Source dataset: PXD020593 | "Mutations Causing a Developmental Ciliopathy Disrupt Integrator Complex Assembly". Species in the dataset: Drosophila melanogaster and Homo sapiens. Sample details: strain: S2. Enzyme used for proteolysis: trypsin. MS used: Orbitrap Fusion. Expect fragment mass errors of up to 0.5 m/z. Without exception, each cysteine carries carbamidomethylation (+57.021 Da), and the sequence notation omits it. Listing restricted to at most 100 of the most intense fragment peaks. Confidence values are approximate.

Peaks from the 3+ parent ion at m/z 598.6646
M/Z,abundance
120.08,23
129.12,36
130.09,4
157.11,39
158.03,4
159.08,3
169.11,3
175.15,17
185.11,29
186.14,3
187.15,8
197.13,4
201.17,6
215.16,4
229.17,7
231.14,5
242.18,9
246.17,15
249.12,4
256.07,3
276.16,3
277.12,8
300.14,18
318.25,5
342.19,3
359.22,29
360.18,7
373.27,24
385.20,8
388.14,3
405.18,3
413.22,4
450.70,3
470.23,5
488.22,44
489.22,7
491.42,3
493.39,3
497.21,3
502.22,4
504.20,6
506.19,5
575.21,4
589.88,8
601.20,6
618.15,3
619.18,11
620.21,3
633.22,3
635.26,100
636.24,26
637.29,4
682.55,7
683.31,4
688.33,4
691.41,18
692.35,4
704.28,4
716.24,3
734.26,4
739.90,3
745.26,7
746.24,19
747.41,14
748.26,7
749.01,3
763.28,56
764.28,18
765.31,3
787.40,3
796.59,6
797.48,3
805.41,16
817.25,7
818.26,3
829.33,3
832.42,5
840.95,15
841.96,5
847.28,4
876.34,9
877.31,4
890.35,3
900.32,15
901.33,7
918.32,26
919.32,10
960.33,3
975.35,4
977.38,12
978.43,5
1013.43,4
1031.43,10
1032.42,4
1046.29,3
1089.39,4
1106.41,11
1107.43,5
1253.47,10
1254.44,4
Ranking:
  LADIKFETLQFEIAR | 99%
Mods: none
Formula: C83H132N20O24
Mass error: -0.2 ppm
Explained intensity: 65%
Cleavages seen: 14 of 14
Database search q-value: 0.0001
Taxon: Drosophila melanogaster
Observed mass: 1792.972 Da
Annotated peaks: immonium F (120.08), a2 (157.11), y1 (175.15), b2 (185.11), y2 (246.17), b3 (300.14), y3 (359.22), y3 iso1 (360.18), a4 (385.20), b4 (413.22), y4-H2O (470.23), y4 (488.22), y5 (635.26), y5 iso1 (636.24), b6 (688.33), y11²⁺ (691.41), y6-NH3 (746.24), y6 (763.28), y6 iso1 (764.28), y13²⁺ (805.41), b7 (817.25), b7 iso1 (818.26), y14²⁺ (840.95), y7 (876.34), y7 iso1 (877.31), b8-H2O (900.32), b8-H2O iso1 (901.33), b8 (918.32), b8 iso1 (919.32), y8 (977.38), y8 iso1 (978.43), b9 (1031.43), b9 iso1 (1032.42), y9 (1106.41), y9 iso1 (1107.43), y10 (1253.47), y10 iso1 (1254.44)